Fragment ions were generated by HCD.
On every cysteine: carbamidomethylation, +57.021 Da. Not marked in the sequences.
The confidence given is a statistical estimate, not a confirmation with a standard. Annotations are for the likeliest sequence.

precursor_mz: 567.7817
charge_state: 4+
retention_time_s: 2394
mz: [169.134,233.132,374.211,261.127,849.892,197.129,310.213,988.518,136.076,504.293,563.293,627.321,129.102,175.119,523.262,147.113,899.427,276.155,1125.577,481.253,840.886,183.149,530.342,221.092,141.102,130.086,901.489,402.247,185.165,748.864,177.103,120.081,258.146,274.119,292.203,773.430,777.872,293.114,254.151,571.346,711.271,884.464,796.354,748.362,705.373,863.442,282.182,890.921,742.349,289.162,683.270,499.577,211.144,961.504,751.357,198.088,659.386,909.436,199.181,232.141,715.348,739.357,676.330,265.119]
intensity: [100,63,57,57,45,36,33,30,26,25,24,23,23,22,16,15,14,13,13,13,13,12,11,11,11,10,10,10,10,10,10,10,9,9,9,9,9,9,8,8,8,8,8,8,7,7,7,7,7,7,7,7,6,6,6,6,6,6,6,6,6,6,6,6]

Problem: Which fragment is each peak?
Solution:
ion	m/z
y1 +R	175.119
y2 +N	289.162
y3 +L	402.247
y4 +K	530.342
y5 +E	659.386
y6 +N	773.430
y7 +Q	901.489
y8 +S	988.518
y9 +H	1125.577
y9++	563.293
y11++ +GA	627.321
y13++ +DD	742.349
y14++ +A	777.872
y16++ +GS	849.892
y17++ +V	899.427
b2 +M(+15.99)L	261.127
b3 +L	374.211
y7-NH3	884.464
y16-H2O++	840.886
y17-NH3++	890.921
b2-CH4SO	197.129
b3-CH4SO	310.213
a2	233.132
LP-CO internal	183.149
LP internal	211.144
PVG internal	254.151
EK internal	258.146

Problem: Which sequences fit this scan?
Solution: M(+15.99)LLPVGSADDGAHSQNEKLNR - almost certain, 99%

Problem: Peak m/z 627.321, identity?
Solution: The peak at m/z 627.321 comes from y11++, that is, the last 11 residues (GAHSQNEKLNR), charge 2+.

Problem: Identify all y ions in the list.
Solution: y1, y2, y3, y4, y5, y6, y7, y8, y9, y11, y13, y14, y16 and y17.

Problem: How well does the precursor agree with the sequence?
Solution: theoretical_mz=567.7814; error=+0.6 ppm.